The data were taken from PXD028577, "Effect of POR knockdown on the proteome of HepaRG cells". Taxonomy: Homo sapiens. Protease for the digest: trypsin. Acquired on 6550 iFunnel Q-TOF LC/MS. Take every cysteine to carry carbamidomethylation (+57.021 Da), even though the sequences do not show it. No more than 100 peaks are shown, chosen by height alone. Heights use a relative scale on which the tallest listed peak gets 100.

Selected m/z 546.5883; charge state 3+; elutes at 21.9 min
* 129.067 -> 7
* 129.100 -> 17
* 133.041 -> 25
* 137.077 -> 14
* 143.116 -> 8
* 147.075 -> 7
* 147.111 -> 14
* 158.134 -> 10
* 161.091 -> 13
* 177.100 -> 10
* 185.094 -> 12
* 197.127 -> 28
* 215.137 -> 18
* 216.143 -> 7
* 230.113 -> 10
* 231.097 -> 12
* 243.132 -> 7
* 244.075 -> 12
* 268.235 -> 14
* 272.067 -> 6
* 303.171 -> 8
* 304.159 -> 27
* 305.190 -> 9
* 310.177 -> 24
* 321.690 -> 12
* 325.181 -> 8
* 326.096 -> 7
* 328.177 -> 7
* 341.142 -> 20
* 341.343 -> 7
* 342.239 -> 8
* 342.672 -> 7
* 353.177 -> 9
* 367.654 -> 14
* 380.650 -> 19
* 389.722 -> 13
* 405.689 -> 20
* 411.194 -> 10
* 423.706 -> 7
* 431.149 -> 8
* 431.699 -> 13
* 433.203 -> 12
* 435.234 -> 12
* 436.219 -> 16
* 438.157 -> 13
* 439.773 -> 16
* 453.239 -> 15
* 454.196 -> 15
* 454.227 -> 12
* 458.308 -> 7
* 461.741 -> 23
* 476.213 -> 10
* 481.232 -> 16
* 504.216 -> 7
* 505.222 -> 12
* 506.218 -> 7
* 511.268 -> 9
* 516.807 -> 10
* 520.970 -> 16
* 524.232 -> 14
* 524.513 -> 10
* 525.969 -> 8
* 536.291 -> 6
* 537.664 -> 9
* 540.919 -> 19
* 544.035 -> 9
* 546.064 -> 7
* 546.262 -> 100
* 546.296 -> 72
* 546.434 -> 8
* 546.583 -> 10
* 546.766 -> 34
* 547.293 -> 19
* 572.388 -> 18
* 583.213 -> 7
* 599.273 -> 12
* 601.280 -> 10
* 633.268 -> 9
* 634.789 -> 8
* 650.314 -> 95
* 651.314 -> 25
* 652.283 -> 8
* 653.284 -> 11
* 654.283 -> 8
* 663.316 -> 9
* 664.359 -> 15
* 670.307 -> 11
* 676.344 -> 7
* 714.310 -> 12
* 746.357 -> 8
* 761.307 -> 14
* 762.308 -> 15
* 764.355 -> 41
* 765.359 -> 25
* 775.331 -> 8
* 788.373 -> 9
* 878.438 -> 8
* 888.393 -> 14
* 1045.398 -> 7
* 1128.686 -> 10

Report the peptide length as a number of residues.
It contains 14 residues.

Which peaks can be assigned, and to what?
[(650.31, "y5"), (764.36, "y6"), (651.31, "y5 isotope"), (133.04, "C(cam) immonium"), (765.36, "y6 isotope"), (310.18, "y2"), (341.14, "int. PQD"), (540.92, "precursor-NH3^3+"), (215.14, "a2"), (129.10, "y1-H2O"), (453.24, "int. INPQ"), (147.11, "y1"), (761.31, "b7"), (454.23, "b5-H2O"), (546.58, "precursor^3+"), (230.11, "int. GAT"), (601.28, "b6"), (353.18, "b4-H2O"), (746.36, "y6-H2O"), (243.13, "b2"), (147.08, "y2-NH3^2+")]

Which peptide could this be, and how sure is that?
1. ELGATECINPQDYK (99%)